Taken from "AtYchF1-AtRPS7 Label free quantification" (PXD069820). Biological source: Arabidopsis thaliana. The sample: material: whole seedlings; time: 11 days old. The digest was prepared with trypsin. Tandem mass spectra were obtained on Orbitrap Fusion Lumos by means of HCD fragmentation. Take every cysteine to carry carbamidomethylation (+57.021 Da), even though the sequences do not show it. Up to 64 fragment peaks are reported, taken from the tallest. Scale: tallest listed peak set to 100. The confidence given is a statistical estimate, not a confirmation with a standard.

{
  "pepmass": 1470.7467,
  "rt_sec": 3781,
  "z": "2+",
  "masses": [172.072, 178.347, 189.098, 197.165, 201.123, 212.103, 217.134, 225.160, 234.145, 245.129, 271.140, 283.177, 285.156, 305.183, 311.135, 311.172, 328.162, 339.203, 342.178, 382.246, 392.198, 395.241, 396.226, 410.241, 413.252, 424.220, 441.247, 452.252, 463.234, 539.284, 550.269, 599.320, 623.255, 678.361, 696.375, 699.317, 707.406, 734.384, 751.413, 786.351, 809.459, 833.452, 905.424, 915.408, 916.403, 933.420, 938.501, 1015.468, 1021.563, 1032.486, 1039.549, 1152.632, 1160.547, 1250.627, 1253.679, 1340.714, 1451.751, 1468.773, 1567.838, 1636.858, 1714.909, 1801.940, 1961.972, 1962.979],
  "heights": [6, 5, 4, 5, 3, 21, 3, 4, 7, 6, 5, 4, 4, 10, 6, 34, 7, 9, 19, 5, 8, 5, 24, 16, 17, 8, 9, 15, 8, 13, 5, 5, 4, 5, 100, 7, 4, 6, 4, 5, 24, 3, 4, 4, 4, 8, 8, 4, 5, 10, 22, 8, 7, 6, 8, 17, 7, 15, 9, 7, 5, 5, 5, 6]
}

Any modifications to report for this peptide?
No modification to report.

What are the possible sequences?
GLNGVPNVVECSFVQSTITELPFFASK
Assignment confidence: 0.99

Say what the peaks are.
{"234.145": "y2 +SK", "305.183": "y3 +A", "452.252": "y4 +F", "599.320": "y5 +F", "696.375": "y6 +P", "809.459": "y7 +L", "938.501": "y8 +E", "1039.549": "y9 +T", "1152.632": "y10 +I", "1253.679": "y11 +T", "1340.714": "y12 +S", "1468.773": "y13 +Q", "1567.838": "y14 +V", "1714.909": "y15 +F", "1801.940": "y16 +S", "1961.972": "y17 +C", "1250.627": "y22^2", "285.156": "b3 +GLN", "342.178": "b4 +G", "441.247": "b5 +V", "751.413": "b8 +PNV", "678.361": "y6-H2O", "1451.751": "y13-NH3", "424.220": "b5-NH3", "734.384": "b8-NH3", "833.452": "b9-NH3", "413.252": "a5", "172.072": "NG internal", "212.103": "PN internal", "217.134": "PF-CO internal", "245.129": "PF internal", "271.140": "NGV internal", "311.172": "VPN internal", "392.198": "PFF internal", "410.241": "VPNV internal", "463.234": "PFFA internal", "539.284": "PNVVE internal", "550.269": "PFFAS internal", "699.317": "PNVVEC internal", "1962.979": "y17 M+1"}

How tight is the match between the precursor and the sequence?
The deviation from the calculated m/z of 1470.7442 is +1.7 ppm.

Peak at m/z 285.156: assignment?
m/z 285.156: b3, the first 3 residues (GLN), charge 1+.